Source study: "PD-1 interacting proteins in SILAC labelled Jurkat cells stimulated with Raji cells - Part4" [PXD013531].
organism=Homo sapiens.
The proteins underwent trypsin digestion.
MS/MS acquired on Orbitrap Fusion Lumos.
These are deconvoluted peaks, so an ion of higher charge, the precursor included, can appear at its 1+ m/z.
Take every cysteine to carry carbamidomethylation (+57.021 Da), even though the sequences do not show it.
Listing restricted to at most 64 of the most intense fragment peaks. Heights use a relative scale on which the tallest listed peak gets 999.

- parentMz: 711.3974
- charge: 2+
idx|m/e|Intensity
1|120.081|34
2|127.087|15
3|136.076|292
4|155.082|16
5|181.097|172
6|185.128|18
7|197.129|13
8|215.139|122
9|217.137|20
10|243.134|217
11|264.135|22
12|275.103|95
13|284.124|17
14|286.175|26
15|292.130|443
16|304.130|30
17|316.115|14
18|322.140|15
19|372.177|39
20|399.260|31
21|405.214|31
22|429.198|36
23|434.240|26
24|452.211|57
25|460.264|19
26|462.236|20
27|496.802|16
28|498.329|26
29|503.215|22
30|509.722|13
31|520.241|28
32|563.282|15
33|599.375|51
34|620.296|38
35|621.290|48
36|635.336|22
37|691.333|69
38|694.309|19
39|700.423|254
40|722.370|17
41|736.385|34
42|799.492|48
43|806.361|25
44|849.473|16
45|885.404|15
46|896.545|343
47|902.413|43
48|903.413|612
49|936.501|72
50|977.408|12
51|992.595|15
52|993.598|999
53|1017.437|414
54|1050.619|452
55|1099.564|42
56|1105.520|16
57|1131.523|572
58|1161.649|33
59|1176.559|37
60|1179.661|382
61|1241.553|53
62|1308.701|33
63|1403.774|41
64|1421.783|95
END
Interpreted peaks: y9 at 993.60 | y10 at 1050.62 | y11 at 1179.66 | y8 at 896.55 | y6 at 700.42 | b2 at 243.13 | a2 at 215.14 | p at 1421.78 | y5 at 599.38 | y7 at 799.49 | b3 at 372.18 | b4 at 429.20 | y11-H2O at 1161.65 | y12 at 1308.70 | y3 at 399.26 | y4 at 498.33 | y2 at 286.18 | y1 at 185.13 | b7 at 722.37 | int. EGP at 284.12 | int. GP at 155.08 | int. GP-CO at 127.09 | int. EEG at 316.12 | int. PV at 197.13
Potential peptides:
1. LEEGPPVTTVLTR[+10.0083] (0.99)
Modifications: a heavy SILAC label on R13
Cleavages seen: 12 of 12
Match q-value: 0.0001
Observed mass: 1420.780 Da